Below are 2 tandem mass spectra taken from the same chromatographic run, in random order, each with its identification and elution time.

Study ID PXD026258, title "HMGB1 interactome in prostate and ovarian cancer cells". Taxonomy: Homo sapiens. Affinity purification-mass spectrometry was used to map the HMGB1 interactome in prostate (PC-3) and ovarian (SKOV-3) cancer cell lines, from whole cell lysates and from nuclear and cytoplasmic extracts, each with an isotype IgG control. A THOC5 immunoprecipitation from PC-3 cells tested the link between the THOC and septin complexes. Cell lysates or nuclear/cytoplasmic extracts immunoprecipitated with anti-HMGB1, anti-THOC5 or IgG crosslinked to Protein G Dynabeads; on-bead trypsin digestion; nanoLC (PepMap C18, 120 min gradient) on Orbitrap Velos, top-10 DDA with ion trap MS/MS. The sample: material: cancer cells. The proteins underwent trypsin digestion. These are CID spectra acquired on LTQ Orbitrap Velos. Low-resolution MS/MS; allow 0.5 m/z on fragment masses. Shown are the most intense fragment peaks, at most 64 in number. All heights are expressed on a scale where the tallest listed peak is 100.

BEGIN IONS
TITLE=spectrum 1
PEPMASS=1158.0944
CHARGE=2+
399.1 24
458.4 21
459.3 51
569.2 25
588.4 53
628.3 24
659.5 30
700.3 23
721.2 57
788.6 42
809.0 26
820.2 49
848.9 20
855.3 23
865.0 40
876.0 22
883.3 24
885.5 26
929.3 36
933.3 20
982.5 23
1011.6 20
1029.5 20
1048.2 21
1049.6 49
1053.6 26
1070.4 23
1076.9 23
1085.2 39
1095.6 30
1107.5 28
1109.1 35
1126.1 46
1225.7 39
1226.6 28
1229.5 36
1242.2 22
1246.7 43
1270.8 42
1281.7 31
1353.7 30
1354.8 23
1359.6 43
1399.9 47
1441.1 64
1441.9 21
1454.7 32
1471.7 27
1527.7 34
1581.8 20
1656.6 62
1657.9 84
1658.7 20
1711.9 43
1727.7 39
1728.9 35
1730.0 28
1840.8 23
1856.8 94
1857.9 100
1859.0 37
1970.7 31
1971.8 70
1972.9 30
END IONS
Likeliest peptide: SIQEELQQLRQSSEAEIQAK (prob. 0.99)
Fragment ions: {"458.4": "b4", "459.3": "y4", "569.2": "b5-H2O", "588.4": "y5", "659.5": "y6", "700.3": "b6", "788.6": "y7", "865.0": "y15++", "929.3": "y16++ or b16++", "1085.2": "b19++", "1225.7": "b10", "1226.6": "b10 13C", "1246.7": "y11", "1353.7": "b11", "1354.8": "b11 13C", "1359.6": "y12", "1527.7": "b13", "1727.7": "b15", "1728.9": "y15", "1730.0": "y15 13C", "1840.8": "y16-NH3", "1856.8": "b16", "1857.9": "y16", "1859.0": "y16 13C"}
Eluted at 51.6 min

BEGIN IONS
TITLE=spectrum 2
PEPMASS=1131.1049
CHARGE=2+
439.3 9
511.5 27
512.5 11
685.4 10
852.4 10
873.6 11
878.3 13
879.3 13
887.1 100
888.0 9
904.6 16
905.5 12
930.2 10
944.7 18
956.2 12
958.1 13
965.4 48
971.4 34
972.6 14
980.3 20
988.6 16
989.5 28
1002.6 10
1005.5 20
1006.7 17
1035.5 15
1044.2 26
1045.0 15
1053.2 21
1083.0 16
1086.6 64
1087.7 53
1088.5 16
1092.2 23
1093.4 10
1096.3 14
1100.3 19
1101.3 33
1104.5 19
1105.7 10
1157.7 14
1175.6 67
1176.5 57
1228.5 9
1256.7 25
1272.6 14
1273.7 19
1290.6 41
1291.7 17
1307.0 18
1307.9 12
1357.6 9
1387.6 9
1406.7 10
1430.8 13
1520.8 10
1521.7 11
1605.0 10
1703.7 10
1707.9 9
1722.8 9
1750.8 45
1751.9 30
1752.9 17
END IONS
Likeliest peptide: VFLENVIRDAVTYTEHAKR (prob. 0.99)
Fragment ions: {"685.4": "b6-NH3", "887.1": "y15++", "904.6": "y7", "971.4": "b8", "972.6": "b8 13C", "988.6": "y8-NH3", "1005.5": "y8", "1044.2": "b18++", "1086.6": "b9", "1087.7": "b9 13C", "1104.5": "y9", "1157.7": "b10", "1175.6": "y10", "1176.5": "y10 13C", "1256.7": "b11", "1272.6": "y11-H2O", "1290.6": "y11", "1291.7": "y11 13C", "1357.6": "b12", "1520.8": "b13", "1521.7": "b13 13C", "1750.8": "b15", "1751.9": "b15 13C"}
Eluted at 58.4 min